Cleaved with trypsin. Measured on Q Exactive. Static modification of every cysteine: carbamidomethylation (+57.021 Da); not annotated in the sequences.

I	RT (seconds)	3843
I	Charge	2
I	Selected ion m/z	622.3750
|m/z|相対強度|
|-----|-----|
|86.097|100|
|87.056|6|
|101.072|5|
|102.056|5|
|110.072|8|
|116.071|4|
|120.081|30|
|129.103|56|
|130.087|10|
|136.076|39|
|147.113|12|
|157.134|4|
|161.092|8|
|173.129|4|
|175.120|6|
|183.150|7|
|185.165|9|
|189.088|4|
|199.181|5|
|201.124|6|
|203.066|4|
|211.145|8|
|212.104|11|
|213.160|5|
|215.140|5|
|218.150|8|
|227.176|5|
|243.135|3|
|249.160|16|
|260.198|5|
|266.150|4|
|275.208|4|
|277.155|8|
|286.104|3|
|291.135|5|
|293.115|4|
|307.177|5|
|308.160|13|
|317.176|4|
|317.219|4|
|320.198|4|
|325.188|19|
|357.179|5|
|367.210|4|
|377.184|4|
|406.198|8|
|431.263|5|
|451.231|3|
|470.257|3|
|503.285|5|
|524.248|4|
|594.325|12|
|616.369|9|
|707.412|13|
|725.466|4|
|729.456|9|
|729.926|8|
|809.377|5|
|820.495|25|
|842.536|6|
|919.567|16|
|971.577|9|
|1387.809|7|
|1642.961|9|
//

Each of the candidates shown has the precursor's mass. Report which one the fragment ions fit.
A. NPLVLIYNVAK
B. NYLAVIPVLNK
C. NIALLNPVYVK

Answer: A

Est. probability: 99%
Annotation: 147.11 -> y1 +K, 218.15 -> y2 +A, 317.22 -> y3 +V, 431.26 -> y4 +N, 594.33 -> y5 +Y, 707.41 -> y6 +I, 820.50 -> y7 +L, 919.57 -> y8 +V, 212.10 -> b2 +NP, 325.19 -> b3 +L, 129.10 -> y1-H2O, 130.09 -> y1-NH3, 201.12 -> y2-NH3, 307.18 -> b3-H2O, 308.16 -> b3-NH3, 87.06 -> a1, 183.15 -> int PL-CO, 185.17 -> int LV-CO, 199.18 -> int LI-CO, 211.15 -> int PL, 213.16 -> int LV, 227.18 -> int LI, 249.16 -> int IY-CO, 277.16 -> int IY, 377.18 -> int YNV, 86.10 -> imm(L/I), 136.08 -> imm(Y)